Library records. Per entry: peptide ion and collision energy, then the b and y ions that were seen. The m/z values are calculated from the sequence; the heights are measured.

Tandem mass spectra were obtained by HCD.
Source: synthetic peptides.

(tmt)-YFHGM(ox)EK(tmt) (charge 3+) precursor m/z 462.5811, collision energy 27
{326.681, 100} y3²⁺,
{339.184, 999} b3²⁺,
{355.191, 220} y4²⁺,
{367.695, 879} b4²⁺,
{376.276, 460} y1,
{393.234, 110} b1,
{423.721, 140} y5²⁺,
{497.255, 40} y6²⁺,
{505.318, 819} y2,
{505.734, 150} b6²⁺,
{540.302, 909} b2,
{652.354, 170} y3,
{677.361, 420} b3,
{709.375, 330} y4,
{734.382, 60} b4

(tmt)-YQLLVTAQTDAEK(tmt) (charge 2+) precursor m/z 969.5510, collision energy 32
{376.276, 719} y1,
{393.234, 549} b1,
{505.318, 190} y2,
{521.292, 779} b2,
{576.355, 999} y3,
{634.376, 799} b3,
{691.382, 170} y4,
{747.460, 919} b4,
{773.438, 10} y12²⁺,
{792.430, 240} y5,
{846.529, 699} b5,
{920.489, 200} y6,
{947.576, 360} b6,
{991.526, 270} y7,
{1018.613, 110} b7,
{1092.573, 519} y8,
{1146.672, 80} b8,
{1191.642, 280} y9,
{1247.720, 30} b9,
{1304.726, 160} y10,
{1362.747, 110} b10,
{1417.810, 60} y11,
{1433.784, 10} b11,
{1545.869, 30} y12,
{1562.826, 20} b12

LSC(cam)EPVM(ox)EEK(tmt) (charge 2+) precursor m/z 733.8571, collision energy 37
{201.123, 213} b2,
{361.154, 213} b3,
{376.276, 701} y1,
{440.736, 128} y5²⁺,
{489.262, 850} y6²⁺,
{490.197, 128} b4,
{505.318, 744} y2,
{634.361, 999} y3,
{781.396, 786} y4,
{880.465, 149} y5,
{977.518, 935} y6,
{1106.560, 85} y7